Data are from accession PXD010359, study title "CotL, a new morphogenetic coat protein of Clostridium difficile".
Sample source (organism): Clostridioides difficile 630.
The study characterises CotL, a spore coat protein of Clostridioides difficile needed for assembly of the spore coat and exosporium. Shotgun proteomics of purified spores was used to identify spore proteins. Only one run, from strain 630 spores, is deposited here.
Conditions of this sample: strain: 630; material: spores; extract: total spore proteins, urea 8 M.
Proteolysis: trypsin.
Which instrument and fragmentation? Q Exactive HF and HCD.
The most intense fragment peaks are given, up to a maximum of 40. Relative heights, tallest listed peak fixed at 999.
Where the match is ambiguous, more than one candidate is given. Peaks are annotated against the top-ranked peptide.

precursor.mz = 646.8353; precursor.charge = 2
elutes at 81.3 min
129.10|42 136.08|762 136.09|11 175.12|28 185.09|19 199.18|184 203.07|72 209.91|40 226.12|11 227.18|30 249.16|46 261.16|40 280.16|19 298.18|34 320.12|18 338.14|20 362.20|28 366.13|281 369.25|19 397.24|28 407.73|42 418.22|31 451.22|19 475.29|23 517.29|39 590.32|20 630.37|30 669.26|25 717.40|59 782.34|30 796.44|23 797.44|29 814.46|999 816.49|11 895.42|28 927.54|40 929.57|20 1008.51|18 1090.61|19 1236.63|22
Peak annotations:
175.12,y1+
418.22,y3+
517.29,y4+
630.37,y5+
717.40,y6+
814.46,y7+
407.73,y7++
927.54,y8+
1090.61,y9+
203.07,b2+
366.13,b3+
796.44,y7-H2O+
797.44,y7-NH3+
338.14,a3+
185.09,int PS
280.16,int IPS-H2O
298.18,int IPS
397.24,int PSIV
136.08,imm. Y
First choice: SDYIPSIVWGR - 0.99
PTMs: none
Formula: C60H89N15O17
Error: -0.0 ppm
Intensity explained: 79%
Bonds covered: 8 of 10
Source protein: Single-stranded DNA-binding protein (ssb, Q17ZY1)
Probably co-isolated: LISGGTDNHLILLDLTNK (3+), giving b2+ 227.18, y2+ 261.16, y3+ 362.20, y4+ 475.29, y5+ 590.32, y7+ 816.49, b9+ 895.42, y8+ 929.57, b10+ 1008.51